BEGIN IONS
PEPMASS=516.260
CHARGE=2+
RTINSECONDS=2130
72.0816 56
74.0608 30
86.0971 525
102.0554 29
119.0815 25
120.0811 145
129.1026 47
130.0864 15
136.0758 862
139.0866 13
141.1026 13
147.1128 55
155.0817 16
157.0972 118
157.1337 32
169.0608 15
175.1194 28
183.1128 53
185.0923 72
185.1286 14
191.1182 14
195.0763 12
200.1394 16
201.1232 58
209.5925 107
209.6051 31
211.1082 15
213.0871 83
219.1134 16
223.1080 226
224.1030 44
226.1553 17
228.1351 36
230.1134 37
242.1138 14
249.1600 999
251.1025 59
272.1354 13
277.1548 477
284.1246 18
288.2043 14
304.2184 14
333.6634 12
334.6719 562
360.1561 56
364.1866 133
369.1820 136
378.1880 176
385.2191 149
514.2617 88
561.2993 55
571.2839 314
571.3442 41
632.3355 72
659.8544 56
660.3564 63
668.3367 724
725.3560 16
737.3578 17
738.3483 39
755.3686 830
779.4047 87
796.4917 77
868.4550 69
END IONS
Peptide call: YLSPGELD[Dehydrated]R - 90%
Theoretical neutral mass: 1030.5084 Da
Matched intensity: 80%
Cleavages seen: 8 of 8
Organism: Synechocystis sp.
Observed mass: 1030.505 Da
Residues whose order the peaks leave open: none
Peak labels: 86.10 is imm L/I | 102.06 is imm E | 136.08 is imm Y | 155.08 is internal-PG | 157.10 is internal-SP-CO | 175.12 is y1 | 183.11 is internal-LD[Dehydrated]-CO | 185.09 is internal-SP | 201.12 is internal-LS | 211.11 is internal-LD[Dehydrated] | 224.10 is internal-SPG-H2O | 242.11 is internal-SPG | 249.16 is a2 | 272.14 is y2 | 277.15 is b2 | 284.12 is internal-PGE | 334.67 is y6(2+) | 364.19 is b3 | 369.18 is y7-H2O(2+) | 378.19 is y7(2+) | 385.22 is y3 | 514.26 is y4 | 571.28 is y5 | 668.34 is y6 | 737.36 is y7-H2O | 738.35 is y7-NH3 | 755.37 is y7 | 868.46 is y8

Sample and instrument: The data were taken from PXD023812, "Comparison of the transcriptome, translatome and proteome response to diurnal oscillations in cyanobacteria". Sample species: Synechocystis sp. PCC 6803 substr. GT-I. The sample: strain: PCC 6803 substrain GT-I; material: cells; medium: BG-11; setting: turbidostat photobioreactor, artificial day-night light regime, 7% CO2. Protease: trypsin. Mass spectrometer: Q Exactive HF. Fragmentation method: HCD.